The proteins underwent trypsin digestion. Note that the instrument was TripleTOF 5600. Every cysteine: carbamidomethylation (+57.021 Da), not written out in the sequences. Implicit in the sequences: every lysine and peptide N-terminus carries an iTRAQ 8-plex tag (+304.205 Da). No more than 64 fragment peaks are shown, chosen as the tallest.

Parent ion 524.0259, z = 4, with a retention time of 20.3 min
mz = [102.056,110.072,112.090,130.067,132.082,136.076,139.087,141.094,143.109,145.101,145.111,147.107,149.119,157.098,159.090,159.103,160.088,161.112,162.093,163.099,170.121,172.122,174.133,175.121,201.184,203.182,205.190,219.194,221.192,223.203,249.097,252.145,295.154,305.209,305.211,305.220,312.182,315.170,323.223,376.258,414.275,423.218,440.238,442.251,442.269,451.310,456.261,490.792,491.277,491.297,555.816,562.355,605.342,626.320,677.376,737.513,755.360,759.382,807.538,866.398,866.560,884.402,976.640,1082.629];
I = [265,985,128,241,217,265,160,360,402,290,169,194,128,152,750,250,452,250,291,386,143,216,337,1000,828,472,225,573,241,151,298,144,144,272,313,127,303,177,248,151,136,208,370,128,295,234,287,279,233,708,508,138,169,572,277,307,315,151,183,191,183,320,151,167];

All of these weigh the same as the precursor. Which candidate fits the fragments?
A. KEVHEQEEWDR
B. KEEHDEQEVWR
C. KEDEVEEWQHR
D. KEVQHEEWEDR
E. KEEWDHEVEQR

Pick C, KEDEVEEWQHR.

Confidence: very high
Annotation: 102.056 = E immonium | 110.072 = H immonium | 159.090 = W immonium | 175.121 = y1 | 295.154 = y2-17 | 305.211 = cleaved tag | 312.182 = y2 | 423.218 = y3-17 | 440.238 = y3 | 491.297 = b3^2+ | 555.816 = b4^2+ | 605.342 = b5^2+ | 626.320 = y4 | 737.513 = b1 | 755.360 = y5 | 866.398 = y6-18 | 866.560 = b2 | 884.402 = y6